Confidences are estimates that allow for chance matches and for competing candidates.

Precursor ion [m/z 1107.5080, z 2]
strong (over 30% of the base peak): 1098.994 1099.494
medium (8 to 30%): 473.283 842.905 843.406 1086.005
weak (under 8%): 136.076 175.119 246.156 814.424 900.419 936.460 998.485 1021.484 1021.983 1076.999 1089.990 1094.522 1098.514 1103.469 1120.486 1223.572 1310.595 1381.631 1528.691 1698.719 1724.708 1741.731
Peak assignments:
175.119	y1 +R
246.156	y2 +A
473.283	y4 +NI
936.460	y8
1094.522	y10 +AS
1223.572	y11 +E
1310.595	y12 +S
1381.631	y13 +A
1528.691	y14 +F
842.905	y15^2 +R
900.419	y16^2 +D
1021.484	y18^2 +LE
1120.486	b9
1741.731	b15
1103.469	b9-NH3
1724.708	b15-NH3
1098.994	parent-NH3^2
136.076	imm. Y
843.406	y15^2 M+1
1021.983	y18^2 M+1
1099.494	parent-NH3^2 M+1
Sequence: [Carbamyl]-ELEDRFASEASGYQDNIAR - 99%
Modifications: carbamylation on the N-terminus | Formula: C92H140N28O36 | Intensity explained: 85% | Protein: Desmin (DES, P17661) | Taxon: Homo sapiens | Stretches of unproven order: L2-E3, A10-S11, G12-D15, N16-I17

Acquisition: Derived from Homo sapiens. Enzymatic digestion was performed using trypsin. MS/MS fragmentation: HCD.